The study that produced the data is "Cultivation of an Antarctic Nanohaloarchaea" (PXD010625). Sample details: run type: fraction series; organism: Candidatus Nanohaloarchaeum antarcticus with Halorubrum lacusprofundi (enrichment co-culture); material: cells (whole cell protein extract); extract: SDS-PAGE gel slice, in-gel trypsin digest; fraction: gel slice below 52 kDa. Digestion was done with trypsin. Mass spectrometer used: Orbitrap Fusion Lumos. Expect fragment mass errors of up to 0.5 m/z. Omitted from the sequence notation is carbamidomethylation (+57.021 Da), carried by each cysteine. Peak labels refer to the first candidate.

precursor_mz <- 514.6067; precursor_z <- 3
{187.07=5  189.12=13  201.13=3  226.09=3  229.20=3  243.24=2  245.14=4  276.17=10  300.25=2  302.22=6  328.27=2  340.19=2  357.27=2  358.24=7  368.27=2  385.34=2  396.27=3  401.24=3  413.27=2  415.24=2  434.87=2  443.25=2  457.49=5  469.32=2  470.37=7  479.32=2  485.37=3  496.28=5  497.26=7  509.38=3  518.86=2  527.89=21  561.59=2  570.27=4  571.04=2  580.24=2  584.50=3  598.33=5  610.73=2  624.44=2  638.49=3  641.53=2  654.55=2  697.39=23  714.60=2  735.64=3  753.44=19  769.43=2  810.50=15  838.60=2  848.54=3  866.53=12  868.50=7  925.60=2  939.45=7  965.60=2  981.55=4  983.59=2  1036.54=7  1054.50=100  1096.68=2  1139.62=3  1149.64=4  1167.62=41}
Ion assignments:
- y2+, 189.12
- y3+, 276.17
- b2+, 187.07
- b3+, 302.22
- b6+, 598.33
- b7+, 697.39
- b8+, 810.50
- b9+, 939.45
- b10+, 1054.50
- b10++, 527.89
- b11+, 1167.62
- b11++, 584.50
- y4-H2O+, 357.27
- b10-H2O+, 1036.54
- b11-H2O+, 1149.64
- a6+, 570.27
Likeliest peptide: ADDPKAVLEDLVSGI
Conf.: 0.99
Next best: none close
Modifications: none | Elemental formula: C67H112N16O25 | Explained intensity: 62% | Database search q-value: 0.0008